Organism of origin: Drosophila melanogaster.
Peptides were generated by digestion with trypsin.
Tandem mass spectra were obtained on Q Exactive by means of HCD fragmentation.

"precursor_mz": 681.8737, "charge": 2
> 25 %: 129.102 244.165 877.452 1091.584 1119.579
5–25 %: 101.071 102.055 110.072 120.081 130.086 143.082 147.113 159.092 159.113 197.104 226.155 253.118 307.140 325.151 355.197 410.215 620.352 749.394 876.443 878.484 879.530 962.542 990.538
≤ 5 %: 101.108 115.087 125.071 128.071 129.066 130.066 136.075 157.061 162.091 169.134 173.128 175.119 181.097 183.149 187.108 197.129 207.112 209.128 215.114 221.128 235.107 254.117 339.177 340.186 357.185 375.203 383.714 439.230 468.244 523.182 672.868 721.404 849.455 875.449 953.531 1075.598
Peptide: VN[-17.0265]GRPLEQIEPK (prob. 0.70); anything else (prob. 0.30)
Fragment matches:
244.165,y2
1119.579,b10
1091.584,a10
877.452,b8
129.102,y1-H2O
147.113,y1
226.155,y2-H2O
355.197,y3-H2O
962.542,a9
749.394,b7
990.538,b9
410.215,b4
102.055,imm E
130.086,y1-NH3
101.071,imm Q
620.352,b6
101.108,imm K
953.531,y8
375.203,b7^2
468.244,internal PLEQ
672.868,parent-H2O^2
439.230,b8^2
340.186,internal PLE
849.455,a8
721.404,a7